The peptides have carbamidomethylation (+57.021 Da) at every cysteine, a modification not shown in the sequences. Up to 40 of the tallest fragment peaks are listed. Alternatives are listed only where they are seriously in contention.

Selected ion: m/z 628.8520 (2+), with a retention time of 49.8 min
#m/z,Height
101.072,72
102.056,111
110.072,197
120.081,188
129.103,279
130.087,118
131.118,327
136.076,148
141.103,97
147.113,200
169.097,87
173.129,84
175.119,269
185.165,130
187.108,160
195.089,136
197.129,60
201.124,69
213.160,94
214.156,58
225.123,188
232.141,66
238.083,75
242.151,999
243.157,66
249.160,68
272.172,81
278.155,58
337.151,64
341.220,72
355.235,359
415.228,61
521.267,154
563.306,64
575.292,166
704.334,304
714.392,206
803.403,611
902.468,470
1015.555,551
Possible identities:
1. LQLVVENSAQR (0.99)
Modified residues: none
Elemental formula: C53H93N17O18
Calculated mass: 1255.6884 Da
Error: +0.8 ppm
Share of listed intensity explained: 60%
Bonds covered: 6 of 10
Taxon: Homo sapiens
Order taken from the database: L1-Q2, N7-Q10
Interpreted peaks:
242.151 → b2
803.403 → y7
1015.555 → y9
902.468 → y8
355.235 → b3
704.334 → y6
175.119 → y1
225.123 → b2-NH3
575.292 → y5
185.165 → int. LV-CO
102.056 → Imm-E
213.160 → int. LV
101.072 → Imm-Q
341.220 → int. QLV
563.306 → y10-H2O 2+
214.156 → a2

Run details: The sample comes from Homo sapiens. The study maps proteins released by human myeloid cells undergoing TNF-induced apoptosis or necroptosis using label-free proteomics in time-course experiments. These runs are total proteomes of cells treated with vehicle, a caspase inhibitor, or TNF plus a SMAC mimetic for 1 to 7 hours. Conditions of this sample: time: 3 h; method: label-free. The peptides come from proteins digested with trypsin. Fragmentation method: HCD.